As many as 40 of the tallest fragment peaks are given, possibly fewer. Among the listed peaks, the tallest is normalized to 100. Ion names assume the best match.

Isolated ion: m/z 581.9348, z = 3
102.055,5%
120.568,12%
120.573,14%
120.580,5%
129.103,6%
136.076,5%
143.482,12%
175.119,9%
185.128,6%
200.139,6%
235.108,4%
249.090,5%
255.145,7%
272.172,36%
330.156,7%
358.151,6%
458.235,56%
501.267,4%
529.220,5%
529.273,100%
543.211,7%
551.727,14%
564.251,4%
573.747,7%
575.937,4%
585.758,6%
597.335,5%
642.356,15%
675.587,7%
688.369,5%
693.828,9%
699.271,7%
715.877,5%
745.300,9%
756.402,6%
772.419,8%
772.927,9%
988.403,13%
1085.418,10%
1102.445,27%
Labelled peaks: Imm-E (102.06) | y1+ (175.12) | int IA (185.13) | y2-NH3+ (255.15) | y2+ (272.17) | a2+ (330.16) | b2+ (358.15) | y4+ (458.24) | y5+ (529.27) | b8-NH3++ (543.21) | b8++ (551.73) | precursor-H2O+++ (575.94) | y6+ (642.36) | y12++ (693.83) | y7+ (756.40) | b7+ (988.40) | b8-NH3+ (1085.42) | b8+ (1102.45)
Match: [Carbamidomethyl]-NWKEDEENIAGEPR, probability 70%
Observed mass: 1742.783 Da

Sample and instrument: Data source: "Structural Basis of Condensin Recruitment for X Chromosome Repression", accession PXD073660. In terms of species, the sample is from Caenorhabditis elegans. Recombinant proteins cross-linked with 0.5 mM BS3, cross-linked bands excised from SDS-PAGE, in-gel trypsin digest; Vanquish Neo with 50 cm µPAC Neo column, 60 min gradient; Orbitrap Ascend DDA, stepped HCD. Sample conditions: treatment: BS3 cross-linking; dose: 0.5 mM BS3; extract: in-gel trypsin digest of cross-linked bands. The proteins underwent trypsin digestion. The instrument used was Orbitrap Ascend.